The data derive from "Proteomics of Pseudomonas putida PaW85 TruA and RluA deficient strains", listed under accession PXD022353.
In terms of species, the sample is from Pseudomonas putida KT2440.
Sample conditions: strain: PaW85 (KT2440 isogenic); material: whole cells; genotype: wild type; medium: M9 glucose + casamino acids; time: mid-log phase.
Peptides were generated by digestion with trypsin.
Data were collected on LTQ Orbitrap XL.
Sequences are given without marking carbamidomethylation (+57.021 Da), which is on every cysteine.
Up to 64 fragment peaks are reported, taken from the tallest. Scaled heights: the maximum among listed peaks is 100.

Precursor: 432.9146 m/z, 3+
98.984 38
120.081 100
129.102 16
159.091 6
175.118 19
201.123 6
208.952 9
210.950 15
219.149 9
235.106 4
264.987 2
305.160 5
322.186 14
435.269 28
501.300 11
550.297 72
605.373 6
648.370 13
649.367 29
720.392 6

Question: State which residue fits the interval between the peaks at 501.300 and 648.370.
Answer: The separation is 147.070, consistent with phenylalanine (F) at residue mass 147.068.

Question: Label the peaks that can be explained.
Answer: 120.081 = imm F; 175.118 = y1; 305.160 = y2-17; 322.186 = y2; 435.269 = y3; 501.300 = b5; 550.297 = y4; 648.370 = b6; 649.367 = y5

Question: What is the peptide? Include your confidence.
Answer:
1. SKVSVFVDLFR (98%)

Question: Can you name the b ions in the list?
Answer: b5 and b6.

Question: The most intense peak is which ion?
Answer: Identity of m/z 120.081: imm F - the immonium ion of phenylalanine.

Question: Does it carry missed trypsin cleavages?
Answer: The count is 1, after K2.

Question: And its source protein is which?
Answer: histidine kinase (PP_3758, Q88GG6), residues 119 to 129.